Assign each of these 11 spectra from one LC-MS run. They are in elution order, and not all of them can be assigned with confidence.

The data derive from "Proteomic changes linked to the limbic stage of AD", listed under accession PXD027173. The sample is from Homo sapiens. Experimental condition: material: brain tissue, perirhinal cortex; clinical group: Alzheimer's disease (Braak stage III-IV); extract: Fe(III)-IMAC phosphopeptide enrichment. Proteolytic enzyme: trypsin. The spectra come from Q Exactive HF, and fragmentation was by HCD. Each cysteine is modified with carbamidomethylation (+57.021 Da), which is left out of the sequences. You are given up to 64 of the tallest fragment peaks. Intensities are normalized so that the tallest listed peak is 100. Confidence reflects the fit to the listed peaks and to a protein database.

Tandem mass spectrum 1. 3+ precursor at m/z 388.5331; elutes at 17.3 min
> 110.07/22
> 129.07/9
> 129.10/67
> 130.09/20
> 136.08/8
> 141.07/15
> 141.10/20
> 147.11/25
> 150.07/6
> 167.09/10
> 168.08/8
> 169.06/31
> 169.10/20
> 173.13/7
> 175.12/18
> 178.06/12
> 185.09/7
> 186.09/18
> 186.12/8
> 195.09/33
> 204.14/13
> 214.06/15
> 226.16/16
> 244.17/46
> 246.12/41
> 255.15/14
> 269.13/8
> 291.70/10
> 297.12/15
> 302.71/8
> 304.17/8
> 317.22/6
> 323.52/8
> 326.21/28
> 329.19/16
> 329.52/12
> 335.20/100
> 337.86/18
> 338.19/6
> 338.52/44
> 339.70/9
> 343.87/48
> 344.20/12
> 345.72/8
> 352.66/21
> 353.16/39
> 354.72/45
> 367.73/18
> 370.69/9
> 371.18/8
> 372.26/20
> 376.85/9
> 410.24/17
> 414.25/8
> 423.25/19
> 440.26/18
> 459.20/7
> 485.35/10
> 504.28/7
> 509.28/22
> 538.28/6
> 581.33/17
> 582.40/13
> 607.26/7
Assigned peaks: 147.11 -> y(1), 244.17 -> y(2), 372.26 -> y(3), 485.35 -> y(4), 582.40 -> y(5), 291.70 -> y(5)²⁺, 186.09 -> b(2), 129.10 -> y(1)-H2O, 130.09 -> y(1)-NH3, 226.16 -> y(2)-H2O, 326.21 -> y(6)-H3PO4²⁺, 168.08 -> b(2)-H2O, 169.06 -> b(2)-NH3, 297.12 -> b(3)-NH3
Best match: QGQTS[+79.9663]PIKPK (very likely)

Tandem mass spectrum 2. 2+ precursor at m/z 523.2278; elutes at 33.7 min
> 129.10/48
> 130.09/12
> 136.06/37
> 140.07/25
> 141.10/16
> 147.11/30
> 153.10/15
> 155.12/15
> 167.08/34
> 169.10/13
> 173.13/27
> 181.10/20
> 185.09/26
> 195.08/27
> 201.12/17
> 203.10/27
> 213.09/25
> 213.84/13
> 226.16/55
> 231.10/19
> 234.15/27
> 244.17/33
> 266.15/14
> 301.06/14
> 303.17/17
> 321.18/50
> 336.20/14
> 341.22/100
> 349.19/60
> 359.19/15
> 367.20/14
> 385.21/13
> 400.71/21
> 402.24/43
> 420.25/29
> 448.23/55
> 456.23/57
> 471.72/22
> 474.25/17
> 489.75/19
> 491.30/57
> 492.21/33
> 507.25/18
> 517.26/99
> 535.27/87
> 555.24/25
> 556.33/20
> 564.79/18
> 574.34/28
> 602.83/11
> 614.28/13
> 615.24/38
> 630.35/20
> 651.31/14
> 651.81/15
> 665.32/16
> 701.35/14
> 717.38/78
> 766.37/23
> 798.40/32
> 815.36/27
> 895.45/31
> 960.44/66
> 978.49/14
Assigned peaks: 147.11 -> y(1), 234.15 -> y(2), 615.24 -> y(5), 815.36 -> y(7), 231.10 -> b(2), 129.10 -> y(1)-H2O, 130.09 -> y(1)-NH3, 303.17 -> y(3)-H3PO4, 402.24 -> y(4)-H3PO4, 517.26 -> y(5)-H3PO4, 630.35 -> y(6)-H3PO4, 717.38 -> y(7)-H3PO4, 359.19 -> y(7)-H3PO4²⁺, 213.09 -> b(2)-H2O, 203.10 -> a(2)
Best match: ETSLDVS[+79.9663]SK (very likely); or ETS[+79.9663]LDVSSK (long shot)
Same sequence; the site is what is uncertain.

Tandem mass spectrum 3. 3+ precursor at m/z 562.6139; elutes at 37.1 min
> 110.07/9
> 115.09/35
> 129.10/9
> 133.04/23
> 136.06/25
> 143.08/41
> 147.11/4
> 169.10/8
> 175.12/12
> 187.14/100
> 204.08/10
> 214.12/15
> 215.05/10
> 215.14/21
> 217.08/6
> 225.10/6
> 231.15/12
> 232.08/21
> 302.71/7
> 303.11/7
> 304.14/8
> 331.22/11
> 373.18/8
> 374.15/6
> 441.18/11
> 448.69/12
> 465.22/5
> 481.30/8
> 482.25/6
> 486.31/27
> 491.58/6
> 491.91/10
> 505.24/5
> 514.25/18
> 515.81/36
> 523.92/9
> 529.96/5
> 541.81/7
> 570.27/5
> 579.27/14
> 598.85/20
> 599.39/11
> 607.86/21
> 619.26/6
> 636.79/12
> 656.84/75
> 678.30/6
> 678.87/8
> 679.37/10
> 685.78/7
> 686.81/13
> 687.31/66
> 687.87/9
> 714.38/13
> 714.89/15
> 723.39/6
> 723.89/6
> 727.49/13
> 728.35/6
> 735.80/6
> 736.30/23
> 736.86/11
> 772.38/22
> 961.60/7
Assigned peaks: 175.12 -> y(1), 486.31 -> y(4), 599.39 -> y(5), 727.49 -> y(6), 961.60 -> y(8), 481.30 -> y(8)²⁺, 656.84 -> y(11)²⁺, 736.86 -> y(12)²⁺, 491.58 -> y(12)³⁺, 772.38 -> y(13)²⁺, 143.08 -> b(2), 214.12 -> b(3), 374.15 -> b(4), 515.81 -> y(9)-H3PO4²⁺, 607.86 -> y(11)-H3PO4²⁺, 687.87 -> y(12)-H3PO4²⁺, 728.35 -> y(12)-NH3²⁺, 723.39 -> y(13)-H3PO4²⁺, 115.09 -> a(2), 529.96 -> prec-H3PO4³⁺, 303.11 -> internal AAC, 110.07 -> imm(H), 133.04 -> imm(C(cam)), 491.91 -> y(12)³⁺ 13C, 723.89 -> y(13)-H3PO4²⁺ 13C
Best match: AAACPSS[+79.9663]PHKIPLTR (near certain)

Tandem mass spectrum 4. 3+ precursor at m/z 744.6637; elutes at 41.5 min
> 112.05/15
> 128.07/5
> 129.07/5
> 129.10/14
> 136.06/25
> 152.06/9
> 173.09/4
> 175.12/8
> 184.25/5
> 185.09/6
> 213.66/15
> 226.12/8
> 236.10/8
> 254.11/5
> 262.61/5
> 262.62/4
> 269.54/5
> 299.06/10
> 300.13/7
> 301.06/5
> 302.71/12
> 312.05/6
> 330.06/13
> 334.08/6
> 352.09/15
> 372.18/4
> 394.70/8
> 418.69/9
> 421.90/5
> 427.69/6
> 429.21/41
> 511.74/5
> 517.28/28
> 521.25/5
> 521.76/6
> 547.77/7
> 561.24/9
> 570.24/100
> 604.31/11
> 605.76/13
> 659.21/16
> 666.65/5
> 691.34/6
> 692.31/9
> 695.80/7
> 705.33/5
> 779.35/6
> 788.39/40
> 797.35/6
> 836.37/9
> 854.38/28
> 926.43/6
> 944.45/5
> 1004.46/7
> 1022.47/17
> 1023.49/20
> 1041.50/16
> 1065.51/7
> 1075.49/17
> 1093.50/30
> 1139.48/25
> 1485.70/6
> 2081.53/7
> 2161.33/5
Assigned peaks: 175.12 -> y(1), 517.28 -> y(5), 604.31 -> y(6), 691.34 -> y(7), 788.39 -> y(8), 394.70 -> y(8)²⁺, 1139.48 -> y(11), 570.24 -> y(11)²⁺, 605.76 -> y(12)²⁺, 129.07 -> b(2), 300.13 -> b(5), 797.35 -> b(12), 854.38 -> b(13), 1022.47 -> b(15), 1093.50 -> b(16), 429.21 -> y(9)-H3PO4²⁺, 944.45 -> y(10)-H3PO4, 1041.50 -> y(11)-H3PO4, 521.25 -> y(11)-H3PO4²⁺, 561.24 -> y(11)-H2O²⁺, 692.31 -> b(11)-H2O, 779.35 -> b(12)-H2O, 836.37 -> b(13)-H2O, 1004.46 -> b(15)-H2O, 1075.49 -> b(16)-H2O, 1065.51 -> a(16), 185.09 -> internal PS, 226.12 -> internal PGA, 334.08 -> internal PSS[+79.9663]-H2O, 352.09 -> internal PSS[+79.9663], 521.76 -> y(11)-H3PO4²⁺ 13C
Best match: AGGGGAGGPGASGPAAPSS[+79.9663]PSSPSSAR (very likely); or AGGGGAGGPGASGPAAPS[+79.9663]SPSSPSSAR (long shot)
Same sequence; the site is what is uncertain.

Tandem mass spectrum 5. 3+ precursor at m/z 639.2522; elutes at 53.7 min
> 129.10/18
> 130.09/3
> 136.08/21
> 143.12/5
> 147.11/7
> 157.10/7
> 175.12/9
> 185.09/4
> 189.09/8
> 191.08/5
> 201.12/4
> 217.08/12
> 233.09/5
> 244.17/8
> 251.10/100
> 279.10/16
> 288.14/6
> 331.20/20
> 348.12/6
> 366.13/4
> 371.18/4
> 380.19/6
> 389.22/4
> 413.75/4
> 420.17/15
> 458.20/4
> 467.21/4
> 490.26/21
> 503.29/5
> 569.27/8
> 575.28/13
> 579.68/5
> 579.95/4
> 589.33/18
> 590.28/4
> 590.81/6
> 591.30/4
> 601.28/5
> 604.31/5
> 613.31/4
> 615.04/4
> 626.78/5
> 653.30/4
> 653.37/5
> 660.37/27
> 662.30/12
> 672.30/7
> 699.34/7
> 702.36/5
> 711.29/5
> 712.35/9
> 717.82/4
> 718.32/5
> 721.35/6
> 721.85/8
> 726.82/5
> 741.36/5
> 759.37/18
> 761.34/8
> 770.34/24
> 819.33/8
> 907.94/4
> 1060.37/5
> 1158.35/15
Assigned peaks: 147.11 -> y(1), 331.20 -> y(3), 711.29 -> y(12)²⁺, 819.33 -> y(14)²⁺, 279.10 -> b(2), 366.13 -> b(3), 129.10 -> y(1)-H2O, 130.09 -> y(1)-NH3, 157.10 -> y(3)-H2O²⁺, 569.27 -> y(10)-H3PO4²⁺, 626.78 -> y(11)-H3PO4²⁺, 662.30 -> y(12)-H3PO4²⁺, 726.82 -> y(13)-H3PO4²⁺, 770.34 -> y(14)-H3PO4²⁺, 348.12 -> b(3)-H2O, 251.10 -> a(2), 185.09 -> internal PS, 189.09 -> internal SE-CO, 217.08 -> internal SE, 136.08 -> imm(Y)
Best match: DYSEADGLS[+79.9663]ERTT[+79.9663]PSK (toss-up); or DYSEADGLSERT[+79.9663]T[+79.9663]PSK (long shot); or DYSEADGLS[+79.9663]ERT[+79.9663]TPSK (long shot)
Same sequence; the site is what is uncertain.

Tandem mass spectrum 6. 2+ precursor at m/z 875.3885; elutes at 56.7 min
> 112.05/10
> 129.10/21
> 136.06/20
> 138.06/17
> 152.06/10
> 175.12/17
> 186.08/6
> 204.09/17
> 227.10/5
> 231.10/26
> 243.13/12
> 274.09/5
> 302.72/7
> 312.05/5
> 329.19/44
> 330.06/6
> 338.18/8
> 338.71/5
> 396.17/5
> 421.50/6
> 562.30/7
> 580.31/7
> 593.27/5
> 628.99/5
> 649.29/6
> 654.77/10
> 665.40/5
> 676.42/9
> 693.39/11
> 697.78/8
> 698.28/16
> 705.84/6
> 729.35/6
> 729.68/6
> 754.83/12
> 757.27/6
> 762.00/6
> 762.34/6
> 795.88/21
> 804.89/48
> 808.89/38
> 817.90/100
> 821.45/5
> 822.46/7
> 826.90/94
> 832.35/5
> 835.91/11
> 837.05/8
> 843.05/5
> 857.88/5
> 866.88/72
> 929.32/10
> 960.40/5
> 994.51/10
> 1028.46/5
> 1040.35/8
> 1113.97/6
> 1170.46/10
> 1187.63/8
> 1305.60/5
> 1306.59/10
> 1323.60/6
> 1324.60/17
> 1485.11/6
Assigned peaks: 175.12 -> y(1), 329.19 -> y(3), 757.27 -> y(6), 929.32 -> y(8), 1170.46 -> y(10), 697.78 -> y(12)²⁺, 243.13 -> b(2), 580.31 -> b(5), 693.39 -> b(6), 821.45 -> b(7), 1040.35 -> y(9)-NH3, 562.30 -> b(5)-H2O, 1323.60 -> b(12)-H3PO4, 665.40 -> a(6), 338.18 -> internal LSH
Best match: EILSHLQGDCTS[+79.9663]PGR (very likely)

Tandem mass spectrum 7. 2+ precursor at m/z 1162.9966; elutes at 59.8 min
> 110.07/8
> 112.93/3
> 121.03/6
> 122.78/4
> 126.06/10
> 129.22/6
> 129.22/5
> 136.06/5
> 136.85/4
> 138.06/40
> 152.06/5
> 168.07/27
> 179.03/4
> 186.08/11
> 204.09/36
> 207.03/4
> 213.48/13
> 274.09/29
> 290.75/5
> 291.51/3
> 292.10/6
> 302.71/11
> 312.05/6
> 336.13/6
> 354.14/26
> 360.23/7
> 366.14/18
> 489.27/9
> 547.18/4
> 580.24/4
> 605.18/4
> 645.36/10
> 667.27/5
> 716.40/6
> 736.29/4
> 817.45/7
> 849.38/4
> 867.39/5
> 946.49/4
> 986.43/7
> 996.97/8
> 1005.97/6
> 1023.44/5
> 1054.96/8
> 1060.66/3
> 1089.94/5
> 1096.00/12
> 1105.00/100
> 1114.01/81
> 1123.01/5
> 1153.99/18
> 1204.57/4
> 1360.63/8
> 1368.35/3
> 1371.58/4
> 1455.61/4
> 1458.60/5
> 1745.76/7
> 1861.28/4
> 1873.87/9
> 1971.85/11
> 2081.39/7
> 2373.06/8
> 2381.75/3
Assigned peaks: 360.23 -> y(3), 489.27 -> y(4), 645.36 -> y(6), 716.40 -> y(7), 817.45 -> y(8), 946.49 -> y(9), 1204.57 -> y(11), 1371.58 -> y(12), 1458.60 -> y(13), 1745.76 -> y(16), 1971.85 -> y(18), 986.43 -> y(18)²⁺, 1054.96 -> y(19)²⁺, 354.14 -> b(3), 580.24 -> b(5), 667.27 -> b(6), 867.39 -> b(8), 1089.94 -> b(20)²⁺, 1360.63 -> y(13)-H3PO4, 1873.87 -> y(18)-H3PO4, 1005.97 -> y(19)-H3PO4²⁺, 336.13 -> b(3)-H2O, 736.29 -> b(7)-H2O, 849.38 -> b(8)-H2O, 1023.44 -> b(10)-H3PO4, 1114.01 -> prec-H3PO4²⁺, 1153.99 -> prec-H2O²⁺, 110.07 -> imm(H)
Best match: SEHPESSLSS[+79.9663]EEETAGVENVK (very likely); or SEHPESSLS[+79.9663]SEEETAGVENVK (long shot)
Same sequence; the site is what is uncertain.

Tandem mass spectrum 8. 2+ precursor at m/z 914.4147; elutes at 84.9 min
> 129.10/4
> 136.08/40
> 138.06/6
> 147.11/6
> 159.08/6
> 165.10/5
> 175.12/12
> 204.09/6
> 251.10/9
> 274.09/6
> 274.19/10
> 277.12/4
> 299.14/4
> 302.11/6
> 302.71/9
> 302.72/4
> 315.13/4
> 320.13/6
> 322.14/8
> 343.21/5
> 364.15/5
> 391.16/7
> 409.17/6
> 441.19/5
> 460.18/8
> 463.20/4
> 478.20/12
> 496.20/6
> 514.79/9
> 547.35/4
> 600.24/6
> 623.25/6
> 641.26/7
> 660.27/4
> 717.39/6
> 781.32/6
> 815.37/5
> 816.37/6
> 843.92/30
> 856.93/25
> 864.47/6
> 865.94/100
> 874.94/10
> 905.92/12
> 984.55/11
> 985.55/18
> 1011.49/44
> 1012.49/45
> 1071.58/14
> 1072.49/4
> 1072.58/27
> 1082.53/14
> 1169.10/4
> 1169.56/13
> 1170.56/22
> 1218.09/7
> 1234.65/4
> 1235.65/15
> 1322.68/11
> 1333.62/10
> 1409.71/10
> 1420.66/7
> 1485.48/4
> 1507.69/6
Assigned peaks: 175.12 -> y(1), 274.19 -> y(2), 441.19 -> y(3), 815.37 -> y(7), 1011.49 -> y(9), 1082.53 -> y(10), 1169.56 -> y(11), 159.08 -> b(2), 322.14 -> b(3), 409.17 -> b(4), 496.20 -> b(5), 343.21 -> y(3)-H3PO4, 717.39 -> y(7)-H3PO4, 984.55 -> y(10)-H3PO4, 1071.58 -> y(11)-H3PO4, 1234.65 -> y(12)-H3PO4, 391.16 -> b(4)-H2O, 478.20 -> b(5)-H2O, 641.26 -> b(6)-H2O, 136.08 -> imm(Y), 1012.49 -> y(9) 13C
Best match: SAYSSYSAPVSSSLS[+79.9663]VR (very likely)

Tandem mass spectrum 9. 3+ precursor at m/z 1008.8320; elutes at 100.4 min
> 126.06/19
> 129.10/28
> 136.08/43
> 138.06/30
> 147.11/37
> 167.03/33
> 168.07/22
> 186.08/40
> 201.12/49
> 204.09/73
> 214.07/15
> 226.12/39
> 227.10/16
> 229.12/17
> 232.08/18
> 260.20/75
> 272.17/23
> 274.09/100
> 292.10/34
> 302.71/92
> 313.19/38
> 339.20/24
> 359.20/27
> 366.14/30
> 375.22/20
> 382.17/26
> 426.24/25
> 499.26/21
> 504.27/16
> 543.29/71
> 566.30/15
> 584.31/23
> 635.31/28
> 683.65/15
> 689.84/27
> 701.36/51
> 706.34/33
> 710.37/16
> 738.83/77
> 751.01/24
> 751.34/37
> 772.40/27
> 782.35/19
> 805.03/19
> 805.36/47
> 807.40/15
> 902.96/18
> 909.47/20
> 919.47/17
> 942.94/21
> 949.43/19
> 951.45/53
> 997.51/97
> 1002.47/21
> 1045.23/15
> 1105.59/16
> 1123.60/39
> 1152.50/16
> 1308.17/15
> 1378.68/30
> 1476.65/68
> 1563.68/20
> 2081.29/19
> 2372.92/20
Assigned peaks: 359.20 -> y(3), 543.29 -> y(5), 701.36 -> y(7), 772.40 -> y(8), 997.51 -> y(10), 499.26 -> y(10)²⁺, 1476.65 -> y(15), 738.83 -> y(15)²⁺, 1563.68 -> y(16), 782.35 -> y(16)²⁺, 951.45 -> y(19)²⁺, 313.19 -> b(3), 584.31 -> b(6), 909.47 -> b(9), 1123.60 -> b(11), 1378.68 -> y(15)-H3PO4, 689.84 -> y(15)-H3PO4²⁺, 942.94 -> y(19)-NH3²⁺, 566.30 -> b(6)-H2O, 1105.59 -> b(11)-H2O, 339.20 -> internal PQL, 426.24 -> internal PQLS
Best match: LAQPSSPEVLTPQLSPGS[+79.9663]GTPQAGTPSPSR (toss-up); or LAQPSSPEVLTPQLSPGSGT[+79.9663]PQAGTPSPSR (toss-up)
Same sequence; the site is what is uncertain.

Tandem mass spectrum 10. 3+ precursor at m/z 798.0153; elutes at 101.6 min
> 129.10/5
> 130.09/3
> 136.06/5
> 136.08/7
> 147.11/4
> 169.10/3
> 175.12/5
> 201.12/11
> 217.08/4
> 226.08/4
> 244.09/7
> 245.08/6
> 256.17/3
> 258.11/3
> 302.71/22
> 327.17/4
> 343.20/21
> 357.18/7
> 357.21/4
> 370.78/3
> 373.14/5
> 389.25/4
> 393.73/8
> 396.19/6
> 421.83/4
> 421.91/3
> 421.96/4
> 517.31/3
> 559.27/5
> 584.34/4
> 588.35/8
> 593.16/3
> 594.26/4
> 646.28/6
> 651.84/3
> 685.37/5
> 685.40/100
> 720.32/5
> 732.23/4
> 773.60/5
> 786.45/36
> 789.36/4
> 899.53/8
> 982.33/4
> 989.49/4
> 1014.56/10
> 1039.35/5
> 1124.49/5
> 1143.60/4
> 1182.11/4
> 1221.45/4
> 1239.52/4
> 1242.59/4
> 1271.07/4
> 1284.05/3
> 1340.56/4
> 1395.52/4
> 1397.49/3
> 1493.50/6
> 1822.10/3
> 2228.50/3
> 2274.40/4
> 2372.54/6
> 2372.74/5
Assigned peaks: 175.12 -> y(1), 389.25 -> y(3), 517.31 -> y(4), 588.35 -> y(5), 685.40 -> y(6), 343.20 -> y(6)²⁺, 786.45 -> y(7), 393.73 -> y(7)²⁺, 899.53 -> y(8), 1014.56 -> y(9), 1143.60 -> y(10), 1493.50 -> b(13), 244.09 -> b(3)-H2O, 357.18 -> b(4)-H2O, 1395.52 -> b(13)-H3PO4, 169.10 -> internal PA, 201.12 -> internal SL, 217.08 -> internal DE-CO, 245.08 -> internal DE, 258.11 -> internal EQ, 373.14 -> internal DEQ, 136.08 -> imm(Y)
Best match: SSSLGS[+79.9663]YDDEQEDLTPAQLTR (long shot); or S[+79.9663]SSLGSYDDEQEDLTPAQLTR (long shot); or SSS[+79.9663]LGSYDDEQEDLTPAQLTR (long shot); or SS[+79.9663]SLGSYDDEQEDLTPAQLTR (long shot)
Same sequence; the site is what is uncertain.

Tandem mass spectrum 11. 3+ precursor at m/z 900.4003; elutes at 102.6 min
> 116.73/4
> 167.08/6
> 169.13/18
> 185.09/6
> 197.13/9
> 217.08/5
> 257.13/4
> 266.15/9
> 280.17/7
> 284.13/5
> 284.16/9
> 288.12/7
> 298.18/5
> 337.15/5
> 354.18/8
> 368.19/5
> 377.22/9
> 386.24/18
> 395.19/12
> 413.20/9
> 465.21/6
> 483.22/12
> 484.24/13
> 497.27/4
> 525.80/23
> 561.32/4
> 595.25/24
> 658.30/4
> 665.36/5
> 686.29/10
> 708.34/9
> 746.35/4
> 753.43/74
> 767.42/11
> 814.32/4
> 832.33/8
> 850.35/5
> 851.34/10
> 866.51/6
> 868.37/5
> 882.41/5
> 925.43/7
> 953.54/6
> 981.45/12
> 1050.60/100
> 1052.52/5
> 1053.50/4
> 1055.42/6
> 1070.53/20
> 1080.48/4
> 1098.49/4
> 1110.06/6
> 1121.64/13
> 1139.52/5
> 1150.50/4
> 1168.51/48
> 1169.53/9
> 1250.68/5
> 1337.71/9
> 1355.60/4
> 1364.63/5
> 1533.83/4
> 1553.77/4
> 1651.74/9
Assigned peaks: 595.25 -> y(5), 708.34 -> y(6), 868.37 -> y(7), 981.45 -> y(8), 1139.52 -> y(10), 1355.60 -> y(12), 925.43 -> y(17)²⁺, 1098.49 -> y(21)²⁺, 850.35 -> b(9), 497.27 -> y(5)-H3PO4, 851.34 -> y(7)-NH3, 284.13 -> b(3)-H2O, 832.33 -> b(9)-H2O
Best match: DSVDSGSTTPNSPVSESALCIPSS[+79.9663]PK (likely); or DSVDSGSTTPNSPVSESALCIPS[+79.9663]SPK (long shot)
Same sequence; the site is what is uncertain.